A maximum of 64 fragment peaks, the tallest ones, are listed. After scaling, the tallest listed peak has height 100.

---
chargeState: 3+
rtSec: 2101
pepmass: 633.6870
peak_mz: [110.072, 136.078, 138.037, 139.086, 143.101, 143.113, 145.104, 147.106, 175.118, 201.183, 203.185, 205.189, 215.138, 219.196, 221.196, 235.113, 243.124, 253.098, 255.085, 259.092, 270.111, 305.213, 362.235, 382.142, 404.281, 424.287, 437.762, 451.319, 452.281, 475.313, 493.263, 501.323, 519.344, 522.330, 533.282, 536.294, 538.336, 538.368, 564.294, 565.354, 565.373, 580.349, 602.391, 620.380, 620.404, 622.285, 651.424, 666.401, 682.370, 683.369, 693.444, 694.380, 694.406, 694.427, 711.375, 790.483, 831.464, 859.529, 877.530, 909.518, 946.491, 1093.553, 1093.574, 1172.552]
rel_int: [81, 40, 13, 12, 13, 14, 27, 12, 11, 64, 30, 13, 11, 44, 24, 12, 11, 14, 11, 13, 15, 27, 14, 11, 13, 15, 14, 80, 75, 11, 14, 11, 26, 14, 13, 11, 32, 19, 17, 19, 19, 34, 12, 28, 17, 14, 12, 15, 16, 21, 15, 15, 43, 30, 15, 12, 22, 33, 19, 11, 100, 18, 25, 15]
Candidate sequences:
* [+304.2054]-FLEHDFLLEK[+304.2054] (80%)
* [+304.2054]-FIEHDFLLEK[+304.2054] (20%)
The I/L forms fit the peaks equally well.
Neutral mass: 1898.039 Da
Interpreted peaks (first sequence):
110.07: Imm-H
305.21: cleaved tag
424.29: a(1)
451.32: y(1)
452.28: b(1)
565.37: b(2)
580.35: y(2)
666.40: a(3)
693.44: y(3)
694.41: b(3)
831.46: b(4)
946.49: b(5)
1093.55: b(6)

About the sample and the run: The sample under study is from Arachis hypogaea. Recorded for this sample: run type: fraction series; material: shell; extract: high-pH reversed-phase peptide fraction; itraq channels: mixed treatment conditions. Proteolytic enzyme: trypsin. These spectra were measured on TripleTOF 5600.